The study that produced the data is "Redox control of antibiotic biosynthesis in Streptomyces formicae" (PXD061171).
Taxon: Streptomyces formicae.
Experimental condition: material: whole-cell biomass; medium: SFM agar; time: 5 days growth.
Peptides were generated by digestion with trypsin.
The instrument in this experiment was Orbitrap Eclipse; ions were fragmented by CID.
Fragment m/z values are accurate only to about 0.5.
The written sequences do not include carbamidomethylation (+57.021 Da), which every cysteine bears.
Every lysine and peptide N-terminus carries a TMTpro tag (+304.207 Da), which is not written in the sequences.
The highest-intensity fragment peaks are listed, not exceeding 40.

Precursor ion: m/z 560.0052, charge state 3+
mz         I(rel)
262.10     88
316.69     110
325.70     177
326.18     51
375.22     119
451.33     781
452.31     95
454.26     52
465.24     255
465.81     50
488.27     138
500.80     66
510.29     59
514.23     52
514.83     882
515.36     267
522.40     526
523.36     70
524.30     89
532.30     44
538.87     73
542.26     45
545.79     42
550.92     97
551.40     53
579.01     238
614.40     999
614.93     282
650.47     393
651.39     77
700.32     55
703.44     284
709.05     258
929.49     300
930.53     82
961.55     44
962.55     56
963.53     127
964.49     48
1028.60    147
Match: AVLDPEVQAK
Match confidence: 99%
Molecular formula: C63[13C]14H130N14[15N]4O22 | Monoisotopic mass: 1676.9958 Da | Precursor error: -1.2 ppm | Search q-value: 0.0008 | Source protein: Cys-tRNA(Pro) deacylase YbaK (KY5_4088c, A0A291QC71) | Position in protein: 210-219 | Observed mass: 1676.994 Da | Specificity: one end was not made by the enzyme
Labelled peaks: [(325.70, "y3++"), (375.22, "y4++"), (451.33, "y1"), (452.31, "y1 isotope"), (465.24, "b6++"), (488.27, "y6++"), (514.83, "b7++"), (522.40, "y2"), (523.36, "y2 isotope"), (545.79, "y7++"), (579.01, "b8++"), (614.40, "b9++"), (650.47, "y3"), (651.39, "y3 isotope"), (703.44, "b4"), (929.49, "b6"), (930.53, "b6 isotope"), (1028.60, "b7")]